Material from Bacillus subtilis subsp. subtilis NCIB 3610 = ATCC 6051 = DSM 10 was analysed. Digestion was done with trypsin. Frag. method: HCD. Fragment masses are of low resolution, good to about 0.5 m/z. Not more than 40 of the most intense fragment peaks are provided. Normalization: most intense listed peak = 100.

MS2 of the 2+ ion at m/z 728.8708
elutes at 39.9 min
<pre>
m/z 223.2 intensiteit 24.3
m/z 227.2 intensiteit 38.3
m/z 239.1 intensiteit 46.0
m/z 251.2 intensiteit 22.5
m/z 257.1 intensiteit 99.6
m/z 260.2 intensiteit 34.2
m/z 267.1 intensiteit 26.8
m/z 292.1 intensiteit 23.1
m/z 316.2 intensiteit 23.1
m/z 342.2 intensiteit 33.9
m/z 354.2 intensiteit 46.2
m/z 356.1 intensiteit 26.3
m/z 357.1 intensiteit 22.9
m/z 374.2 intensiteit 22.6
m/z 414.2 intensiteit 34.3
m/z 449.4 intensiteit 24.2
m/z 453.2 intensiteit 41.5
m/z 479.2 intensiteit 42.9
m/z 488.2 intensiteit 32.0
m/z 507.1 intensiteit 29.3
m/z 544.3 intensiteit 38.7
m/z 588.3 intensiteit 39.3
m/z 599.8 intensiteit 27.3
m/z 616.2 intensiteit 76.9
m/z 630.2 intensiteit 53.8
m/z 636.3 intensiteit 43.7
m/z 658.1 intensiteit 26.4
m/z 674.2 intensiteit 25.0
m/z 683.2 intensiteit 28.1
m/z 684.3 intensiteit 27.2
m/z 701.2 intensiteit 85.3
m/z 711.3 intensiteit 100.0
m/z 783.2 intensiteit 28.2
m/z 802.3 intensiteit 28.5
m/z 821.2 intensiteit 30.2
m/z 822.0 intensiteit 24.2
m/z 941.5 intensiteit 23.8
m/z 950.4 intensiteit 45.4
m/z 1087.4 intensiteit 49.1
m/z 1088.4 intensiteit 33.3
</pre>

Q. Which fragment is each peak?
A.
m/z 257.1: b3
m/z 1087.4: y8
m/z 239.1: b3-H2O
m/z 950.4: y7
m/z 636.3: b6
m/z 544.3: y8²⁺
m/z 260.2: y2
m/z 342.2: a4
m/z 1088.4: y8+i
m/z 488.2: y4
m/z 507.1: b5
m/z 783.2: b7
m/z 658.1: y10²⁺
m/z 356.1: y3-H2O
m/z 674.2: y5
m/z 374.2: y3

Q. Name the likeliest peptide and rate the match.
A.
- AANIHEFWNNLK | 99%

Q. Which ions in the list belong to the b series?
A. b3, b5, b6 and b7.

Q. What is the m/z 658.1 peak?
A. The peak at m/z 658.1 belongs to y10²⁺, i.e. the last 10 residues (NIHEFWNNLK), charge 2+.

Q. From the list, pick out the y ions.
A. y2, y3, y4, y5, y7, y8 and y10.

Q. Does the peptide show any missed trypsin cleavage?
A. There are none.